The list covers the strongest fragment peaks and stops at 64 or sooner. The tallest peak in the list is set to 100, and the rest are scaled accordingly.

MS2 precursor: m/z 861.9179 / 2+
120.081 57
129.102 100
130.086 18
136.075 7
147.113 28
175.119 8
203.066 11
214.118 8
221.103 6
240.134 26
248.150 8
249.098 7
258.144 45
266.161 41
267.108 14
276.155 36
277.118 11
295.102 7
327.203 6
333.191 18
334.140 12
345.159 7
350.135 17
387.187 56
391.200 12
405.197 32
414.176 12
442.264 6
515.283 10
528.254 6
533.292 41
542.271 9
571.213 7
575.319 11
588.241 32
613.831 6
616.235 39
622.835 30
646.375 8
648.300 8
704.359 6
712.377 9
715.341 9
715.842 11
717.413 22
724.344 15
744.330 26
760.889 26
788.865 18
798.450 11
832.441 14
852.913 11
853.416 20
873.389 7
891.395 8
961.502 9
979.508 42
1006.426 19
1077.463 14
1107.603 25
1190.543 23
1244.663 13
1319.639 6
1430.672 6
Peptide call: SDFEHKFDAIKEEK, probability 99%
Modifications: none
Calculated monoisotopic mass: 1721.8261 Da
Mass error: -2.8 ppm
Order taken from the database: S1-D2
Peaks accounted for: imm(F) = 120.08 | y_1-H2O = 129.10 | y_1-NH3 = 130.09 | y_1 = 147.11 | b_2 = 203.07 | internal-EH-H2O = 249.10 | y_2-H2O = 258.14 | internal-HK = 266.16 | internal-EH = 267.11 | y_2 = 276.16 | internal-FE = 277.12 | internal-FDA = 334.14 | b_3 = 350.14 | y_3-H2O = 387.19 | internal-KFD = 391.20 | y_3 = 405.20 | internal-FEH = 414.18 | internal-AIKE = 442.26 | y_4-H2O = 515.28 | internal-HKFD = 528.25 | y_4 = 533.29 | internal-FEHK = 542.27 | a_5 = 588.24 | y_10-H2O++ = 613.83 | b_5 = 616.24 | y_10++ = 622.84 | y_5 = 646.38 | b_12-H2O++ = 715.34 | b_12-H2O++ M+1 = 715.84 | y_6 = 717.41 | b_12++ = 724.34 | b_6 = 744.33 | y_12++ = 760.89 | b_13++ = 788.87 | y_7 = 832.44 | precursor-H2O++ = 852.91 | precursor-H2O++ M+1 = 853.42 | b_7-H2O = 873.39 | b_7 = 891.40 | y_8-H2O = 961.50 | y_8 = 979.51 | b_8 = 1006.43 | b_9 = 1077.46 | y_9 = 1107.60 | b_10 = 1190.54 | y_10 = 1244.66

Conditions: The enzyme used for digestion was trypsin. Run on Q Exactive, fragmented with HCD.